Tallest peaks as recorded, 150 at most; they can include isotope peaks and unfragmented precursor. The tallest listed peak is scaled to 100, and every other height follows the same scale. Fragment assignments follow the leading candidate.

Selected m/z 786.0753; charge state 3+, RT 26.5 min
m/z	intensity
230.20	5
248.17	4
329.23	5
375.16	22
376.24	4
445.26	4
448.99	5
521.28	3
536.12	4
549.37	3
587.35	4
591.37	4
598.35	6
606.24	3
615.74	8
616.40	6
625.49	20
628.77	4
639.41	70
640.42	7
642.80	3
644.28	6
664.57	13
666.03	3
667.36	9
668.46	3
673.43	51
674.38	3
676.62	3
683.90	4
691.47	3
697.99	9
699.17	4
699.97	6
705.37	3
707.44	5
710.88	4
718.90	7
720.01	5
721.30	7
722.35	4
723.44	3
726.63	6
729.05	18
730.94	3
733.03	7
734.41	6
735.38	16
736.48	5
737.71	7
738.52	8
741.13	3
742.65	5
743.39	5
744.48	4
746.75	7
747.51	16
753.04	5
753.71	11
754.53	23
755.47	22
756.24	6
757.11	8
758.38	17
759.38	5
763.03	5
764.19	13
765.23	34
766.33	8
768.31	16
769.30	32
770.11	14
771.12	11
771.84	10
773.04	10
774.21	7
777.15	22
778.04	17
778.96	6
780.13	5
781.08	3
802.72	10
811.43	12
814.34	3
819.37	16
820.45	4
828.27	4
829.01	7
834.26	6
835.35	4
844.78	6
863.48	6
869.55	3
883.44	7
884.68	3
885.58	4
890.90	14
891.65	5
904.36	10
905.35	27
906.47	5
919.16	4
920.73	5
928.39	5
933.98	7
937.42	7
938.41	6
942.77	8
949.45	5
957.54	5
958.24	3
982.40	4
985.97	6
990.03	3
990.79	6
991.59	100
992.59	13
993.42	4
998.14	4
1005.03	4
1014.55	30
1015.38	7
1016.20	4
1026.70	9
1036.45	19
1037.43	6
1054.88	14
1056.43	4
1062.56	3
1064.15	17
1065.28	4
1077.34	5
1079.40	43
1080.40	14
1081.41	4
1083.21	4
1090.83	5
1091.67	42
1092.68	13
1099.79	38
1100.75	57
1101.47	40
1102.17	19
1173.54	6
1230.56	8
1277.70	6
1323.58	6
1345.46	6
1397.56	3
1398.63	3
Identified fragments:
329.23 b1
375.16 y3
376.24 y3 isotope
549.37 b3
591.37 y5
606.24 b4
639.41 b8++
735.38 b5
736.48 b5 isotope
738.52 y11-H2O++
747.51 y11++
769.30 b10++
811.43 y12++
819.37 y7
820.45 y7 isotope
863.48 b6
904.36 y14++
982.40 y8
991.59 b14++
1014.55 y16++
1079.40 y9
1080.40 y9 isotope
1091.67 b16++
1277.70 b8
Candidates, best first:
* [+229.1629]-VGYGEQGK[+229.1629]PYPMTDAER	near certain
Modified residues: a TMT 6/10/11-plex tag on the N-terminus and a TMT 6/10/11-plex tag on K8
Chemical formula: C98[13C]8H164N24[15N]2O32S
Calculated monoisotopic mass: 2355.1935 Da
Precursor error: +4.5 ppm
From protein: Polypeptide N-acetylgalactosaminyltransferase 10 (Galnt10, Q6P9S7)
Protein positions: 87-103
Protein's organism: Mus musculus
Observed mass: 2355.204 Da
Residues the ladder does not order: G2-Y3, G7-K8, P11-M12, T13-D14, A15-E16

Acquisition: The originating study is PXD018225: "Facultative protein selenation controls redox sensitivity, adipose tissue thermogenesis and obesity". The sample was taken from Mus musculus. Enzymatic digestion was performed using trypsin. The instrument was LTQ Orbitrap Velos, and the fragmentation method was CID. Fragment masses are of low resolution, good to about 0.5 m/z.